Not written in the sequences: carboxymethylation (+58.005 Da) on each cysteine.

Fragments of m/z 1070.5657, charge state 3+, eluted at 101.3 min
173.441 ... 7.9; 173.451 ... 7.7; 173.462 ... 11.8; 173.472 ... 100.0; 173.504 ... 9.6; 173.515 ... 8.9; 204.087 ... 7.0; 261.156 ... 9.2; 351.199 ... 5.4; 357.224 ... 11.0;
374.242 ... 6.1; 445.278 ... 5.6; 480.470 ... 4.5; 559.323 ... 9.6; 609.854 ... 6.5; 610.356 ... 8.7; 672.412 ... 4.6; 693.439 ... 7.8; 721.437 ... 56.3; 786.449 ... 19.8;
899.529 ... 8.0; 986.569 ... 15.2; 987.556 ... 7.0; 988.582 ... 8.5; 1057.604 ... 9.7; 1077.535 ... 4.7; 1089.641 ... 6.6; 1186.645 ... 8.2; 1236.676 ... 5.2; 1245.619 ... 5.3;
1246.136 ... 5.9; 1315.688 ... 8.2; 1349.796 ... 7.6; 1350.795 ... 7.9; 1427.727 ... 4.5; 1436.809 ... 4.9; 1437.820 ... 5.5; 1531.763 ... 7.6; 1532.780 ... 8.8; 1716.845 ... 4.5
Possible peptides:
* RTVPPAVPGITFLSGGQSEEEASINLNAINK, confident
Theoretical neutral mass: 3208.6728 Da
Error: +0.8 ppm
Share of listed intensity explained: 51%
Backbone bonds with an ion: 17 of 30
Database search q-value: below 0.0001
Observed mass: 3208.675 Da
Fragment matches:
y2 261.156
b3 357.224
y3 374.242
y4 445.278
y5 559.323
b12-H2O^2+ 609.854
b12-H2O^2+ 13C 610.356
y6 672.412
a7 693.439
b7 721.437
y7 786.449
y8 899.529
y9 986.569
y10 1057.604
b11 1089.641
y11 1186.645
y12 1315.688
b13 1349.796
b13 13C 1350.795
y14 1531.763
y16 1716.845

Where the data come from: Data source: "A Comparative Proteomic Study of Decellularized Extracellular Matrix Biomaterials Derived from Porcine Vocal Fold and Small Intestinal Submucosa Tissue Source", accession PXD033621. Sample species: Sus scrofa. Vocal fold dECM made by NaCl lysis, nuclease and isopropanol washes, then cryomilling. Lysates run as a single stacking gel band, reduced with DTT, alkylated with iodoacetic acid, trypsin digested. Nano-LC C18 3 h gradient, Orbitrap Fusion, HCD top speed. The sample: material: vocal fold; treatment: native (not decellularized). Protein digestion was performed with trypsin. Mass spectrometer: Orbitrap Fusion.